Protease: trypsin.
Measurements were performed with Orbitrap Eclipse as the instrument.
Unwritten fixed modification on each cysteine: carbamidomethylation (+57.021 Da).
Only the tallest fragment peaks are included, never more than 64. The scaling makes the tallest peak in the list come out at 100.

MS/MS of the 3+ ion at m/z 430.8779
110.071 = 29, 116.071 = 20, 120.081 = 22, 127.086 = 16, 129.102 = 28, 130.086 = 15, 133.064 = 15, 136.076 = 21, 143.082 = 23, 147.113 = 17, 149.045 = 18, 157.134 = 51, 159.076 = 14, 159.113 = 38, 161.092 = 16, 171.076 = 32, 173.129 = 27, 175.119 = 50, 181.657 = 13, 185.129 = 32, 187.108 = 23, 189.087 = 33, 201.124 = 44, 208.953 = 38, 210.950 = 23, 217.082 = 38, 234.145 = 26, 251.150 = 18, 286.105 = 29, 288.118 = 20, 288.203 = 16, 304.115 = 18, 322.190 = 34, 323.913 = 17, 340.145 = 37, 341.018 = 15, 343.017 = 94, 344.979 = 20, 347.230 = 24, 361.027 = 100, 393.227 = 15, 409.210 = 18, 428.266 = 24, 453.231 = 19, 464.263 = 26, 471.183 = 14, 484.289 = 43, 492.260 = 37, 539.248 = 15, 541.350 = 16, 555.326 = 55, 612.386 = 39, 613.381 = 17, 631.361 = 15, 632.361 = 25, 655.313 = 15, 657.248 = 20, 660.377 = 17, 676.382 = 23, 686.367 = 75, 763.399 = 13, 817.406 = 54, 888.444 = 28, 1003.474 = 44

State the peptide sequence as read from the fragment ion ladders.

The precursor ion (m/z 430.8779, charge 3+) has a neutral mass of 1289.612 Da.

We read the y series from the C-terminus, starting from water plus a proton (19.018):
y1 147.113: +128.095 = K
y2 234.145: +87.032 = S
y3 347.230: +113.085 = L/I
y4 484.289: +137.059 = H
y5 555.326: +71.037 = A
y6 686.367: +131.041 = M
y7 817.406: +131.039 = M
y8 888.444: +71.038 = A
y9 1003.474: +115.030 = D
Spacing between the final y ion and MH+: 287.15 = a mass that would fit M + R, or T + W

These steps get as far as [287.15]DAMMAHLSK, leaving the gaps open. L stands for leucine or isoleucine, which have the same mass.

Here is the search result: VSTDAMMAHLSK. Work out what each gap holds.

287.15: VST, 287.148 by calculation
Its calculated mass is 1289.611 Da, and the precursor gives 1289.612.

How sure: confident
Fragment annotation: 110.071 is H immonium, 129.102 is y1-H2O, 130.086 is y1-NH3, 147.113 is y1, 159.113 is a2, 187.108 is b2, 234.145 is y2, 286.105 is internal-STD-H2O, 288.118 is internal-TDA, 304.115 is internal-STD, 322.190 is internal-AHL, 340.145 is internal-MAH, 347.230 is y3, 409.210 is y7++, 453.231 is internal-MAHL, 471.183 is internal-MMAH, 484.289 is y4, 555.326 is y5, 686.367 is y6, 817.406 is y7, 888.444 is y8, 1003.474 is y9